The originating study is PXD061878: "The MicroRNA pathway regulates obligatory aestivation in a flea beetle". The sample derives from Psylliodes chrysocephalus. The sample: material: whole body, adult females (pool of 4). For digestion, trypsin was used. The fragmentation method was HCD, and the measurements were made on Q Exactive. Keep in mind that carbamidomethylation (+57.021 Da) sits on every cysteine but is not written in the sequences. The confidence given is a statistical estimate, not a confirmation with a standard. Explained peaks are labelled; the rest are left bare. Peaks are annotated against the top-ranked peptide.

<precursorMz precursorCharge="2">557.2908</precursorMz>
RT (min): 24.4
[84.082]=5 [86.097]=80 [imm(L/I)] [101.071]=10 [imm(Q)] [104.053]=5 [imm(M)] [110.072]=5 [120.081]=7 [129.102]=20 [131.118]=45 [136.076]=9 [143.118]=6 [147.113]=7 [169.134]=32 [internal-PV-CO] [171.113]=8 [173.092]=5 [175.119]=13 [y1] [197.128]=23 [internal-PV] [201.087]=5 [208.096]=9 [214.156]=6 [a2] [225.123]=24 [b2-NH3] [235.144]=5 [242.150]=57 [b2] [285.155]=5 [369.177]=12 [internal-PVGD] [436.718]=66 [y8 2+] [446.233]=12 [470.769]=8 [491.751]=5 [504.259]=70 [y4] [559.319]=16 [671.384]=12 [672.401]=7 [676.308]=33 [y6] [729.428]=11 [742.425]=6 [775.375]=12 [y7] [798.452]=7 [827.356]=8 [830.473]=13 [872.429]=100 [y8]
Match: LQPVGDPTMR, confident, 99%
PTMs: none; Formula: C47H80N14O15S; Calculated monoisotopic mass: 1112.5648 Da; Matched intensity: 69%; Cleavages seen: 5 of 9; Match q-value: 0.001; Order taken from the database: L1-Q2, G5-D6, P7-M9
Probably co-isolated: GVQTGIISPSR/2 at m/z 557.82, with b3 285.16, y4 446.23, y5 559.32, y6 672.40, y7 729.43, y8 830.47